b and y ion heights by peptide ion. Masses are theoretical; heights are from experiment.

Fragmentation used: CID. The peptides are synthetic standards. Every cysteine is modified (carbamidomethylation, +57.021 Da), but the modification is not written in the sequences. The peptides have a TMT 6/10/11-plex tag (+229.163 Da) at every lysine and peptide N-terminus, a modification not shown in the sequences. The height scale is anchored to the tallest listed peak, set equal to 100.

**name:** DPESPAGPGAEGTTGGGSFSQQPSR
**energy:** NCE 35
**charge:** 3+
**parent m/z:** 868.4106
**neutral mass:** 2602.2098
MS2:
345.197 17 b1
359.204 81 y3
442.250 3 b2
487.262 50 y4
554.263 14 y11^2
571.292 33 b3
604.786 8 y12^2
615.321 28 y5
655.310 6 y13^2
658.325 58 b4
683.821 8 y14^2
702.353 64 y6
748.342 11 y15^2
755.377 14 b5
783.861 8 y16^2
812.372 6 y17^2
826.414 100 b6
849.421 47 y7
860.898 3 y18^2
883.436 53 b7
889.409 25 y19^2
924.927 6 y20^2
936.453 19 y8
973.454 19 y21^2
980.489 3 b8
993.475 19 y9
1037.510 8 b9
1050.496 53 y10
1107.518 42 y11
1108.547 39 b10
1130.017 3 y24^2
1208.565 11 y12
1237.590 31 b11
1294.611 6 b12
1309.613 3 y13
1366.635 8 y14
1395.659 14 b13
1495.677 3 y15
1496.707 11 b14
1553.728 3 b15
1610.750 3 b16
END

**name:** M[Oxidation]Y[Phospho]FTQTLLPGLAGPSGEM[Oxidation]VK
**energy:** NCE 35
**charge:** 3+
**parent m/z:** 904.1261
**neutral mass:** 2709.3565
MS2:
311.693 2 y3^2
376.276 14 y1
377.206 4 b1
475.344 3 y2
496.768 18 y7^2
525.279 16 y8^2
560.797 3 y9^2
617.339 2 y10^2
622.380 4 y3
694.376 100 y12^2
750.918 9 y13^2
751.422 11 y4
767.304 3 b3
807.460 3 y14^2
808.444 9 y5
857.984 3 y15^2
868.351 4 b4
895.476 3 y6
972.537 2 y17^2
992.528 34 y7
996.410 13 b5
1049.550 49 y8
1097.458 2 b6
1120.587 17 y9
1167.586 8 y19^2
1210.542 9 b7
1233.671 2 y10
1290.693 1 y11
1323.626 77 b8
1387.745 14 y12
1590.784 2 b11
1661.821 4 b12
1718.843 4 b13
END

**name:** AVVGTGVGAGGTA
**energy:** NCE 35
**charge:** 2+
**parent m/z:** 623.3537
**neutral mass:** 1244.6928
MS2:
301.207 33 b1
400.276 33 b2
433.204 67 y6
499.344 67 b3
556.366 50 b4
589.294 50 y8
657.413 50 b5
747.363 50 y10
813.503 100 b7
846.432 50 y11
870.525 33 b8
941.562 50 b9
1055.605 33 b11
END

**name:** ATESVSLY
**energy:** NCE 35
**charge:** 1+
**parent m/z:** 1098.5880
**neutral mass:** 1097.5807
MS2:
402.255 6 b2
531.298 32 b3
618.330 55 b4
717.398 78 b5
804.430 100 b6
917.514 82 b7
END

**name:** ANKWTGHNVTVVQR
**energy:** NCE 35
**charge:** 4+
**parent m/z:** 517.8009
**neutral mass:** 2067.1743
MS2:
386.758 1 b3^2
402.246 6 y3
418.577 23 b7^3
456.591 100 b8^3
476.770 2 y8^2
479.797 12 b4^2
489.614 54 b9^3
501.314 11 y4
505.281 1 y9^2
523.296 1 b10^3
530.321 4 b5^2
556.319 2 b11^3
558.832 21 b6^2
589.342 1 b12^3
602.362 42 y5
627.361 20 b7^2
632.028 2 b13^3
684.383 4 b8^2
701.430 10 y6
815.473 6 y7
END

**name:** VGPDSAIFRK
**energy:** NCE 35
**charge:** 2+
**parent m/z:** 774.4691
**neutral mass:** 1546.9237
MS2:
329.239 15 b1
376.276 20 y1
386.260 8 b2
475.803 25 y6^2
532.377 3 y2
533.316 1 y7^2
581.843 2 y8^2
586.835 9 b9^2
598.340 96 b4
610.353 9 y9^2
679.445 5 y3
685.372 3 b5
756.409 10 b6
792.529 4 y4
863.566 5 y5
869.493 4 b7
950.598 100 y6
1016.561 3 b8
1065.625 2 y7
1162.678 11 y8
1172.662 12 b9
1219.700 32 y9
END